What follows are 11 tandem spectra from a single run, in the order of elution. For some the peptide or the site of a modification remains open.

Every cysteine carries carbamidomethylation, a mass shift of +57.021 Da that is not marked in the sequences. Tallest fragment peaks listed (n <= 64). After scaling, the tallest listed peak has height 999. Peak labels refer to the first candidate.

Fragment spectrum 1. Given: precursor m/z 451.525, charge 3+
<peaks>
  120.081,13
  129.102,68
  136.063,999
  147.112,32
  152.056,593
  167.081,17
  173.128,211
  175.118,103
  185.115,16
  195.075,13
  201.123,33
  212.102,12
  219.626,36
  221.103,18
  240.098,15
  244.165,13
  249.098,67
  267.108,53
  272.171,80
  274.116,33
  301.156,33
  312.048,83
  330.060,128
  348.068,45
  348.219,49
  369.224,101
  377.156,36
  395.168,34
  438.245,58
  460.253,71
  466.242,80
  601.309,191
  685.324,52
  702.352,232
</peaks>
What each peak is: 175.118 is y1+; 185.115 is y3++; 219.626 is y4-H3PO4++; 240.098 is b4-NH3++; 249.098 is b2-H2O+; 267.108 is b2+; 272.171 is y2+; 301.156 is y5-H3PO4++; 369.224 is y3+; 377.156 is b3-H2O+; 395.168 is b3+; 438.245 is y4-H3PO4+; 601.309 is y5-H3PO4+
Likeliest peptide: EHQTSAYS[Phospho]PPR (0.99)

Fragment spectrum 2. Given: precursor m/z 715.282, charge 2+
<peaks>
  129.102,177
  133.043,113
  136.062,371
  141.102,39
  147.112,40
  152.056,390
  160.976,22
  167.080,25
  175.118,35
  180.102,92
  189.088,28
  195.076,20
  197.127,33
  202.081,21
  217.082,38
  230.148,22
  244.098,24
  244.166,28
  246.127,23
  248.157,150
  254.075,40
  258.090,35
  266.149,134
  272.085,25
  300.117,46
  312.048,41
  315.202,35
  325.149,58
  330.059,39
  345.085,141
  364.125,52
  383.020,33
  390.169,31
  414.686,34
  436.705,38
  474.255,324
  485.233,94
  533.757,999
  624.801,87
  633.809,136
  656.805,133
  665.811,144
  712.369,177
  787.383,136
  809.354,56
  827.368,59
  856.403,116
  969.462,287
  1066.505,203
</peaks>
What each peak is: 129.102 is y1-H2O+; 133.043 is imm C(cam); 147.112 is y1+; 230.148 is y2-H2O+; 248.157 is y2+; 345.085 is b3-H2O+; 474.255 is y4+; 787.383 is y7+; 856.403 is y8-H3PO4+
Likeliest peptide: DSCIS[Phospho]PSEPETK (0.85)

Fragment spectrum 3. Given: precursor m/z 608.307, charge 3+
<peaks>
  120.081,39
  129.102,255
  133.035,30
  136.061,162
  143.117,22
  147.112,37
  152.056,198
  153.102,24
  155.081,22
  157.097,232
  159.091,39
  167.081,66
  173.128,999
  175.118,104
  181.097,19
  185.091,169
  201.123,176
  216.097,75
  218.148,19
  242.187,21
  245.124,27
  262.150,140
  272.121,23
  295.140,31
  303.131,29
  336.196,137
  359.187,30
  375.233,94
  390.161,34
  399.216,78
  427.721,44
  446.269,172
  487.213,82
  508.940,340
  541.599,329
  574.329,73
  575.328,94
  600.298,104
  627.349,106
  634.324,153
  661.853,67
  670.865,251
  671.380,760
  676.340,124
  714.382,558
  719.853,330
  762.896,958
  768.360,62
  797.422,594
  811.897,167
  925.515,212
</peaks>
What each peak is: 157.097 is internal PS-CO; 167.081 is internal PS-H2O; 173.128 is a2+; 175.118 is y1+; 185.091 is internal PS; 201.123 is b2+; 216.097 is internal SQ; 242.187 is internal LK; 245.124 is y2-NH3+; 262.150 is y2+; 272.121 is internal PSS; 303.131 is internal SSQ; 336.196 is y6++; 375.233 is y3+; 390.161 is internal SSSQ; 399.216 is y8-H3PO4++; 446.269 is y4+; 487.213 is internal PSSSQ; 541.599 is y15+++; 574.329 is y5+; 600.298 is internal PSSSQL; 627.349 is y12-H3PO4++; 670.865 is y13-H3PO4++; 671.380 is y6+; 676.340 is y12++; 714.382 is y14-H3PO4++; 719.853 is y13++; 797.422 is y8-H3PO4+; 811.897 is y15++; 925.515 is y9-H3PO4+
Likeliest peptide: SLPSSSQLKGS[Phospho]PQAISR (0.99)

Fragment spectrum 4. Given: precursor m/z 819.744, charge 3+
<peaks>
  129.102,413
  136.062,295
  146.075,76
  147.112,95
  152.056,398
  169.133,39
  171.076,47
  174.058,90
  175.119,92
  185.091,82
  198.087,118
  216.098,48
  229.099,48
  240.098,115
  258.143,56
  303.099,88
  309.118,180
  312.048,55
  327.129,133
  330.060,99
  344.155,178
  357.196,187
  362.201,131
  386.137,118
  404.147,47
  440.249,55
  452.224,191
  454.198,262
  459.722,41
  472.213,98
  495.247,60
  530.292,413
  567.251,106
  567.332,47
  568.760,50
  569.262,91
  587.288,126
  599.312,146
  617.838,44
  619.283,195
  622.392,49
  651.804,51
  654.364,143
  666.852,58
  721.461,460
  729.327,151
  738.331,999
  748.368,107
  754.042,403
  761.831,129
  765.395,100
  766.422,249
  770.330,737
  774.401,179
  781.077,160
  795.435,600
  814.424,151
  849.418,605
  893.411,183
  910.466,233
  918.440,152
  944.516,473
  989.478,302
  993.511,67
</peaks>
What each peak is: 129.102 is y1-H2O+; 147.112 is y1+; 198.087 is b2-H2O+; 216.098 is b2+; 258.143 is y2-NH3+; 327.129 is b3-NH3+; 344.155 is b3+; 357.196 is internal PMK; 362.201 is y3+; 440.249 is internal PVKD; 454.198 is b4-H2O+; 472.213 is b4+; 530.292 is y5+; 567.332 is internal PMKPI; 568.760 is y10++; 569.262 is b5+; 599.312 is y6-H3PO4+; 617.838 is y12-H3PO4++; 622.392 is internal PISPVK; 654.364 is internal PMKPIS; 766.422 is y15-H3PO4++; 774.401 is b14-NH3++; 795.435 is y8-H3PO4+; 893.411 is y8+; 910.466 is y9-H3PO4+; 944.516 is y18-H3PO4++; 993.511 is y18++
Likeliest peptide: QSQQPMKPISPVKDPVS[Phospho]PASQK (0.99)

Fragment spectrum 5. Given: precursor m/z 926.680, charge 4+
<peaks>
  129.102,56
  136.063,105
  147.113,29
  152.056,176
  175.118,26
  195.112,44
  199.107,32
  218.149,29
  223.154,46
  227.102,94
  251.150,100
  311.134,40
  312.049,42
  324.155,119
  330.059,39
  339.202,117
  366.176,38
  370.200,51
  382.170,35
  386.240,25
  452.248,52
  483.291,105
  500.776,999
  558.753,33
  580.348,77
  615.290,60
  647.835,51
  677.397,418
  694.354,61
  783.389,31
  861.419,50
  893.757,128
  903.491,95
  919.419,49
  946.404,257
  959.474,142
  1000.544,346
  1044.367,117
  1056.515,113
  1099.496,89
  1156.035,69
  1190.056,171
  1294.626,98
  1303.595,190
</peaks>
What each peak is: 129.102 is y1-H2O+; 147.113 is y1+; 195.112 is internal PP; 199.107 is internal PE-CO; 218.149 is y2+; 223.154 is a2+; 227.102 is internal PE; 251.150 is b2+; 324.155 is internal PEP; 339.202 is y7++; 370.200 is b3-H2O+; 386.240 is y4+; 452.248 is y9++; 483.291 is y5+; 500.776 is y10++; 580.348 is y6+; 647.835 is b13++; 677.397 is y7+; 783.389 is b16++; 903.491 is y9+; 1000.544 is y10+; 1099.496 is b24++; 1156.035 is b25++; 1303.595 is b28-H3PO4++
Likeliest peptide: HLHSPGGLSLHSAPSSDSDSGGGGLS[Phospho]PEPPEPPPPAAK (0.85)

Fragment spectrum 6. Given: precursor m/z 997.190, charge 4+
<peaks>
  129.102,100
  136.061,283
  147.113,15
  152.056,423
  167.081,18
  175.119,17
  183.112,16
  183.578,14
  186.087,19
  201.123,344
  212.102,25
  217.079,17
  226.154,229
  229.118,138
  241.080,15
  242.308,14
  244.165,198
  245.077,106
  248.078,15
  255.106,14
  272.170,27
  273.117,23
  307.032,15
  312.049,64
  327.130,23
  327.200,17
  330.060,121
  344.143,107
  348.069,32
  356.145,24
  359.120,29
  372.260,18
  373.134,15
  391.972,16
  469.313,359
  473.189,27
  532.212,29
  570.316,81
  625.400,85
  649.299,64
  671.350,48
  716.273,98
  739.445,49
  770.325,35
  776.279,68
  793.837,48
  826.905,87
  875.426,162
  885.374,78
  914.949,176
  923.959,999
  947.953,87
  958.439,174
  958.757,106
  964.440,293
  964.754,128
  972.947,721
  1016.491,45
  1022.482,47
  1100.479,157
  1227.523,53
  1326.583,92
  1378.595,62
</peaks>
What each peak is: 129.102 is y1-H2O+; 147.113 is y1+; 186.087 is internal NA; 201.123 is a2+; 212.102 is internal NP; 217.079 is internal DE-CO; 226.154 is y2-H2O+; 229.118 is b2+; 244.165 is y2+; 245.077 is internal DE; 255.106 is internal NAS-H2O; 273.117 is internal NAS; 344.143 is b3+; 356.145 is internal PEE; 359.120 is internal DEN; 372.260 is y3+; 373.134 is internal ENE; 469.313 is y4+; 473.189 is b4+; 532.212 is internal PPS[Phospho]GI; 625.400 is y6+; 716.273 is b6+; 739.445 is y7+; 826.905 is y16-H3PO4++; 875.426 is y17-H3PO4++; 885.374 is b15++; 923.959 is y18-H3PO4++; 964.440 is y18-NH3++; 972.947 is y18++; 1016.491 is y20-H3PO4++; 1100.479 is b9+; 1326.583 is b11+
Likeliest peptide: DLDENEVERPEEENASANPPS[Phospho]GIEDETAENGVPKPK (0.55); or DLDENEVERPEEENASANPPSGIEDET[Phospho]AENGVPKPK (0.35)

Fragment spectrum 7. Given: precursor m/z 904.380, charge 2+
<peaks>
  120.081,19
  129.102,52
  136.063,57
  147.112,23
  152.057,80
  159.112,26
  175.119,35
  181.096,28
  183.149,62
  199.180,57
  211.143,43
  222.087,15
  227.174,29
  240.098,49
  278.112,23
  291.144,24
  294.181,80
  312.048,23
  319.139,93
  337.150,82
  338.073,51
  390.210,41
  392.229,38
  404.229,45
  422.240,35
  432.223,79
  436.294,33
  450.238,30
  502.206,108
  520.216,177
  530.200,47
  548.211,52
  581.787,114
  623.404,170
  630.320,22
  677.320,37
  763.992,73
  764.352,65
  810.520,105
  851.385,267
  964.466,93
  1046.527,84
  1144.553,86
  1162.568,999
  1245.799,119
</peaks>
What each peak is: 175.119 is y1+; 183.149 is internal PL-CO; 211.143 is internal PL; 338.073 is b3-H3PO4+; 390.210 is y3+; 548.211 is b5-H3PO4+; 581.787 is y11++; 677.320 is y6+; 764.352 is y7+; 851.385 is y8+; 964.466 is y9+; 1144.553 is y11-H2O+; 1162.568 is y11+
Likeliest peptide: S[Phospho]ST[Phospho]PLPTISSSAENTR (0.45); or SS[Phospho]T[Phospho]PLPTISSSAENTR (0.40); or S[Phospho]S[Phospho]TPLPTISSSAENTR (0.10)

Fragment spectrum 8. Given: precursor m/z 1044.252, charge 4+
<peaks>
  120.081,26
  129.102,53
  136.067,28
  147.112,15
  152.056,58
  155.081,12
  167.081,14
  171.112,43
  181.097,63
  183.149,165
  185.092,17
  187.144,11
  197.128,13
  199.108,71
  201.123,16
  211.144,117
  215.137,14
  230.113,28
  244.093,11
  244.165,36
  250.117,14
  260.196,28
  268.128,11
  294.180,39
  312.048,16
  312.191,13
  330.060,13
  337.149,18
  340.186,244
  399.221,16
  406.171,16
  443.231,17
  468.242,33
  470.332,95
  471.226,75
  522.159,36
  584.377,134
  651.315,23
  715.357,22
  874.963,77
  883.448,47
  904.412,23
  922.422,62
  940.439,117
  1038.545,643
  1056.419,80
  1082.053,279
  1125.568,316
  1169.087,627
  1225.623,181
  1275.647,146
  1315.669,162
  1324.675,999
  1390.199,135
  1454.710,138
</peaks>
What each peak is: 129.102 is y1-H2O+; 147.112 is y1+; 155.081 is internal GP; 167.081 is internal SP-H2O; 171.112 is internal PT-CO; 181.097 is internal PT-H2O; 183.149 is internal PI-CO; 185.092 is internal SP; 187.144 is y3++; 197.128 is internal LT-H2O; 199.108 is internal PT; 201.123 is internal SL; 211.144 is internal PI; 215.137 is internal LT; 230.113 is internal TQ; 244.093 is b3-H3PO4+; 260.196 is y2+; 294.180 is internal PTL-H2O; 312.191 is internal PTL; 340.186 is internal PIE; 399.221 is internal PTLS; 443.231 is internal MPTL; 468.242 is internal QPIE; 470.332 is y4+; 471.226 is internal PIEM; 522.159 is b5-H2O+; 584.377 is y5+; 874.963 is y16++; 883.448 is y25+++; 1038.545 is y19++; 1056.419 is b10+; 1082.053 is y20++; 1125.568 is y21++; 1169.087 is y22++; 1225.623 is y23++; 1315.669 is y25-H2O++; 1324.675 is y25++; 1390.199 is y26++; 1454.710 is y27++
Likeliest peptide: SSS[Phospho]PTSSLTQPIEMPTLSSSPTEERPTVGPGQQDNPLLK (0.60); or SS[Phospho]SPTSSLTQPIEMPTLSSSPTEERPTVGPGQQDNPLLK (0.15)

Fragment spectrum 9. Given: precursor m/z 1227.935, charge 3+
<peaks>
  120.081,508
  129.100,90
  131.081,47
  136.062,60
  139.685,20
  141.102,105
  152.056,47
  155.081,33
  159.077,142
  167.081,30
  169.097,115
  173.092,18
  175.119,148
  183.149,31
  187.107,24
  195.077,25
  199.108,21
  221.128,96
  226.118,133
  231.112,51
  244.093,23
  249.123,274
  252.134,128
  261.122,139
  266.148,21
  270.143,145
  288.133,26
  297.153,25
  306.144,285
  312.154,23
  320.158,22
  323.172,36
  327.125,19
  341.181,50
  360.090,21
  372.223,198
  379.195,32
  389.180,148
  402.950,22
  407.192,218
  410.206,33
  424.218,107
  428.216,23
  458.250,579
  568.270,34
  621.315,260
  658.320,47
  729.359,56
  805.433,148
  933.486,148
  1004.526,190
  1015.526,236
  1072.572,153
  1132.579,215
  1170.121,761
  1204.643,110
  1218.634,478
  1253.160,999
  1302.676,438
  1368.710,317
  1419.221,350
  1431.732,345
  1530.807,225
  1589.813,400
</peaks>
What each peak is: 120.081 is imm F; 131.081 is a2+; 141.102 is internal PA-CO; 155.081 is internal AT-H2O; 159.077 is b2+; 169.097 is internal PA; 173.092 is internal AT; 175.119 is y1+; 199.108 is internal TP; 221.128 is internal FT-CO; 231.112 is internal FT-H2O; 249.123 is internal FT; 252.134 is internal TPA-H2O; 261.122 is internal YP; 270.143 is internal TPA; 288.133 is b3-H2O+; 306.144 is b3+; 320.158 is internal AFT; 341.181 is internal PATA; 379.195 is a4+; 389.180 is b4-H2O+; 407.192 is b4+; 428.216 is internal EGLQ; 458.250 is y3+; 621.315 is y4+; 658.320 is b7-H2O+; 729.359 is b8-H2O+; 805.433 is y6+; 933.486 is y7+; 1004.526 is y8+; 1015.526 is y18++; 1132.579 is y9+; 1170.121 is y21++; 1204.643 is y22-H3PO4++; 1253.160 is y23-H3PO4++; 1302.676 is y11+; 1368.710 is y26-H3PO4++; 1419.221 is y27-H3PO4++; 1431.732 is y12+; 1530.807 is y13+
Likeliest peptide: SAFTPATATGSSPS[Phospho]PVLGQGEKVEGLQAQALYPWR (0.98)

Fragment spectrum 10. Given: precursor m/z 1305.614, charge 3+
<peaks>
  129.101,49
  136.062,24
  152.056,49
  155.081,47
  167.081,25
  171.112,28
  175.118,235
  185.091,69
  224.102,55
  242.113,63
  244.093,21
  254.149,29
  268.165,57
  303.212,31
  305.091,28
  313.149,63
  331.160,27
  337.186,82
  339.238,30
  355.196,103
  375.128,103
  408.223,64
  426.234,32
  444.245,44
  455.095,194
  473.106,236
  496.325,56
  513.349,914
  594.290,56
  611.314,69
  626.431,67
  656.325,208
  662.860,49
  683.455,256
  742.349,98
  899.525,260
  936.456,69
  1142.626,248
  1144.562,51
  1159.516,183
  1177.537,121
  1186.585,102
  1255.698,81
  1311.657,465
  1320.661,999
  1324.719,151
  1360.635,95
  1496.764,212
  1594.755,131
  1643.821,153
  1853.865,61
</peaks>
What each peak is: 155.081 is internal PG; 171.112 is b2+; 175.118 is y1+; 244.093 is internal NE; 254.149 is b3-H2O+; 268.165 is internal GLP; 303.212 is y2+; 305.091 is internal CSG; 331.160 is internal GTTA; 339.238 is internal PLK; 355.196 is b4-H2O+; 426.234 is b5-H2O+; 444.245 is b5+; 496.325 is y4-NH3+; 513.349 is y4+; 611.314 is b7-H2O+; 626.431 is y5+; 662.860 is y12-H3PO4++; 683.455 is y6+; 742.349 is b8-H2O+; 899.525 is y8+; 936.456 is y17-H3PO4++; 1142.626 is y10+; 1159.516 is b12-H2O+; 1177.537 is b12+; 1255.698 is y11+; 1320.661 is y25-H3PO4++; 1324.719 is y12-H3PO4+; 1360.635 is y25-H2O++; 1496.764 is y14-H3PO4+; 1594.755 is y14+; 1643.821 is y15-H3PO4+
Likeliest peptide: LGTTAGQMCSGLPGLSSVDINNFGDS[Phospho]INESEGIPLKR (0.90)

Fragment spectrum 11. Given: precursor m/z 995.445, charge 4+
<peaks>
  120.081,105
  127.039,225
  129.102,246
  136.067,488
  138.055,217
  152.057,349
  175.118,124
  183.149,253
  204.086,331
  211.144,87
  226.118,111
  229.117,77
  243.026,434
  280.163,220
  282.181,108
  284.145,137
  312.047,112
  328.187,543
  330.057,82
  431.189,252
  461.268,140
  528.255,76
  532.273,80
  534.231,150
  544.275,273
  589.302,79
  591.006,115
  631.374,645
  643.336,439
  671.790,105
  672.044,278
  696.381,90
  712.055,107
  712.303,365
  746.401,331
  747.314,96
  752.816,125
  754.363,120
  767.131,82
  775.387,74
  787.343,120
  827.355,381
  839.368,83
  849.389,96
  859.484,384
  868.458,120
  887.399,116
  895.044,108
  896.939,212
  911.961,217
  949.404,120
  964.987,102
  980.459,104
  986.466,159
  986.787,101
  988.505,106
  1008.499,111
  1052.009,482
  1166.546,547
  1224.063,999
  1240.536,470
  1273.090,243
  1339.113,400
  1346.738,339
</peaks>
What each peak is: 120.081 is imm F; 129.102 is y1-H2O+; 183.149 is internal PI-CO; 211.144 is internal PI; 229.117 is internal DL; 328.187 is b3+; 461.268 is y4+; 631.374 is y6+; 643.336 is b6-H3PO4+; 746.401 is y7+; 849.389 is y24+++; 859.484 is y8+; 964.987 is y18++; 1008.499 is y19++; 1052.009 is y20++; 1166.546 is y22++; 1224.063 is y23++; 1240.536 is b34+++; 1339.113 is y25++
Likeliest peptide: VDLVS[Phospho]FPSS[Phospho]PIMVDNDSSGTSDKDHSEILDGISNIK (0.60); or VDLVSFPS[Phospho]S[Phospho]PIMVDNDSSGTSDKDHSEILDGISNIK (0.15); or VDLVS[Phospho]FPS[Phospho]SPIMVDNDSSGTSDKDHSEILDGISNIK (0.10)

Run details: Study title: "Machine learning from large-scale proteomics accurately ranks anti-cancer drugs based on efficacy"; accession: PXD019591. Taxon: Homo sapiens. Sample conditions: material: cancer cell line. Digestion enzyme: trypsin. The mass spectrometer was Q Exactive Plus.